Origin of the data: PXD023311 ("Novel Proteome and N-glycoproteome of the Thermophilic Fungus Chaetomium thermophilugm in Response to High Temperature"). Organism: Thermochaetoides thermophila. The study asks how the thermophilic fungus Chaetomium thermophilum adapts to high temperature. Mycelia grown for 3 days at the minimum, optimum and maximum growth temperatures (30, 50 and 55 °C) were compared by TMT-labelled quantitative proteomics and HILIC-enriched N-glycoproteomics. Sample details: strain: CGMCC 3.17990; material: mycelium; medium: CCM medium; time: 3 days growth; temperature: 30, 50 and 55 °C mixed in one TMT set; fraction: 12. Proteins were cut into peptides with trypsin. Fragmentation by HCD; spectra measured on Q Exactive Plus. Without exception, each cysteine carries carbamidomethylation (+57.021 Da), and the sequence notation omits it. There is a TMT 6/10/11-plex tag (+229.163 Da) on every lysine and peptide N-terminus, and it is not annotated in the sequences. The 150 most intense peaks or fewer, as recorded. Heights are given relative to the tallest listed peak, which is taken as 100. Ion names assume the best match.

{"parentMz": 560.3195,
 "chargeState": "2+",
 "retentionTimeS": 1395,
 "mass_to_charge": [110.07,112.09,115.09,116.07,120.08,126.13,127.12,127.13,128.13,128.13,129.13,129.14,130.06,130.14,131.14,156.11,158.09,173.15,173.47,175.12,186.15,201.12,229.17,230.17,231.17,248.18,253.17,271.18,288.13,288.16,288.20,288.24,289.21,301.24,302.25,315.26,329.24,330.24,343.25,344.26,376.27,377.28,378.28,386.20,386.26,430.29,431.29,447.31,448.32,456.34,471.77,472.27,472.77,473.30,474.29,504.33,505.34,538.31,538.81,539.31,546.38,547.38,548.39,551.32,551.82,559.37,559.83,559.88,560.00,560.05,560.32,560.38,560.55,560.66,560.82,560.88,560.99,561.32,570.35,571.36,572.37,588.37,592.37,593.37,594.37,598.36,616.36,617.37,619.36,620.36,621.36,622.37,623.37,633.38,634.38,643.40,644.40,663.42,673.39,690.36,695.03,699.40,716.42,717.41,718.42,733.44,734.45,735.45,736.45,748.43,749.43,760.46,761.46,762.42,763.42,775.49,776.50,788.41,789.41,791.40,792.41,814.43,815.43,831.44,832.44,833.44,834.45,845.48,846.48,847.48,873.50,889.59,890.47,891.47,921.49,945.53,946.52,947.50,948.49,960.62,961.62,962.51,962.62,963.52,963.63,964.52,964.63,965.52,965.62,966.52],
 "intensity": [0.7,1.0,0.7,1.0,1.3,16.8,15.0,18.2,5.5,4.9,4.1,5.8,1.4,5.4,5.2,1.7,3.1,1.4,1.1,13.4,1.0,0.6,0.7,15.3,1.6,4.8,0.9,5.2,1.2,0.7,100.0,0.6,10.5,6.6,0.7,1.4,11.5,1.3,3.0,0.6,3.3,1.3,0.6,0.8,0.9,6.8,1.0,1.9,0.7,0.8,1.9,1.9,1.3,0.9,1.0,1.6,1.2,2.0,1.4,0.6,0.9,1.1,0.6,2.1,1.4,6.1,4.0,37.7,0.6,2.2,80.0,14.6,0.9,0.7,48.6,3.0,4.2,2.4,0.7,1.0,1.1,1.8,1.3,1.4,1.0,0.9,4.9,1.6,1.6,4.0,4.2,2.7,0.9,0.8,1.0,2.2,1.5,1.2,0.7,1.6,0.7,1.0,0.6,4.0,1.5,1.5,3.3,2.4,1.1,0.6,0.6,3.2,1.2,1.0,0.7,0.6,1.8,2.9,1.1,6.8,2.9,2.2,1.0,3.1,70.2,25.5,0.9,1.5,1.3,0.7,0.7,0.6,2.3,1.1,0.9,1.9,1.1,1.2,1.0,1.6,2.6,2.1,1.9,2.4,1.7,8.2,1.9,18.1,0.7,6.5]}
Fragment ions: 175.12: y1, 288.20: y2, 690.36: y5, 791.40: y6, 329.24: b1, 430.29: b2, 616.36: b3, 717.41: b4, 832.44: b5, 945.53: b6, 158.09: y1-17, 271.18: y2-17, 386.20: y3-17, 598.36: b3-18, 699.40: b4-18, 814.43: b5-18, 301.24: a1, 588.37: a3, 551.32: precursor-18(2+), 560.32: precursor(2+), 288.13: int TW, 112.09: immonium R-17, 230.17: cleaved tag, 126.13: reporter ion, 127.12: reporter ion, 127.13: reporter ion, 128.13: reporter ion, 128.13: reporter ion, 129.13: reporter ion, 129.14: reporter ion, 130.14: reporter ion, 131.14: reporter ion, 231.17: cleaved tag iso1, 289.21: y2 iso1, 302.25: a1 iso1, 330.24: b1 iso1, 431.29: b2 iso1, 551.82: precursor-18(2+) iso1, 617.37: b3 iso1, 718.42: b4 iso1, 792.41: y6 iso1, 815.43: b5-18 iso1, 833.44: b5 iso1, 834.45: b5 iso2, 946.52: b6 iso1
Best hit: VTWTDLR
Posterior probability: 99%
Modified residues: only the fixed ones
Calculated monoisotopic mass: 1118.6287 Da
Precursor error: -3.8 ppm
Matched intensity: 62%
Protein match: Major facilitator superfamily (MFS) profile domain-containing protein (CTHT_0000710, G0RYV5)
Location: 279-285
Species: Chaetomium thermophilum